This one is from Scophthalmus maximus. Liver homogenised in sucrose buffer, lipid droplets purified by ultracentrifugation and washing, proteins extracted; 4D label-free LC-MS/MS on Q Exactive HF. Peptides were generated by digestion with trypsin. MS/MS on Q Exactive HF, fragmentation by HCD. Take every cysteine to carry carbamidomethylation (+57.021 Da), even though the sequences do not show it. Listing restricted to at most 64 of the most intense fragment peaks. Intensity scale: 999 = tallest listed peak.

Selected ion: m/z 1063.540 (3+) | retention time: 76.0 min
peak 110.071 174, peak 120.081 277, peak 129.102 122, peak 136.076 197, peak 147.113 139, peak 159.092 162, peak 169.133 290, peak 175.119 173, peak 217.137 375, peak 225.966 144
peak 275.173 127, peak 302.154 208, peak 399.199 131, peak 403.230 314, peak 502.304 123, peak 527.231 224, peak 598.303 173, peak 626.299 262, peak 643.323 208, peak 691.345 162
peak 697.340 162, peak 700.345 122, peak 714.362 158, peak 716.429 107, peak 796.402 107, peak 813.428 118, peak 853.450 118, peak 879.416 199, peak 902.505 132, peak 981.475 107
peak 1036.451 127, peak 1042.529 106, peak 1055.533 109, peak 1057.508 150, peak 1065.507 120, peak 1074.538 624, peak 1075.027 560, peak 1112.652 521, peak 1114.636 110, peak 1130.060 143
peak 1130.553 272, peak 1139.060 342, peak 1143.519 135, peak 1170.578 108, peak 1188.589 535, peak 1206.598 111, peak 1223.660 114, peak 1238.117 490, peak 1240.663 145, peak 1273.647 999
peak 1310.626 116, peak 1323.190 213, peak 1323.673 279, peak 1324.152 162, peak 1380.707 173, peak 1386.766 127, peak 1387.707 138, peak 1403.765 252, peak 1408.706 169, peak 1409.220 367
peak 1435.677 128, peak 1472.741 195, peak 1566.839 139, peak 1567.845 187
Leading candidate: LMGAGNVAVVEPSEMHYYQPIWTLVGAGAK (confidence 99%)
Modified residues: none
Chemical formula: C145H222N36O41S2
Monoisotopic mass: 3187.5835 Da
Backbone bonds with an ion: 18 of 29
Precursor neutral mass: 3187.598 Da
Annotation: Imm-H at 110.071; y_1-H2O at 129.102; Imm-Y at 136.076; y_1 at 147.113; Imm-W at 159.092; a_2 at 217.137; y_3 at 275.173; b_3 at 302.154; y_5 at 403.230; y_6 at 502.304; b_6-NH3 at 527.231; b_7-NH3 at 626.299; b_7 at 643.323; b_8-NH3 at 697.340; b_8 at 714.362; y_8 at 716.429; b_9-NH3 at 796.402; b_9 at 813.428; y_9 at 902.505; y_19^2 at 1074.538; y_11 at 1112.652; y_20-H2O^2 at 1130.060; y_20-NH3^2 at 1130.553; y_20^2 at 1139.060; y_21^2 at 1188.589; y_22^2 at 1238.117; y_23^2 at 1273.647; y_24^2 at 1323.190; y_13-NH3 at 1386.766; y_13 at 1403.765; y_26^2 at 1408.706; y_28^2 at 1472.741; y_14 at 1566.839; y_14 iso1 at 1567.845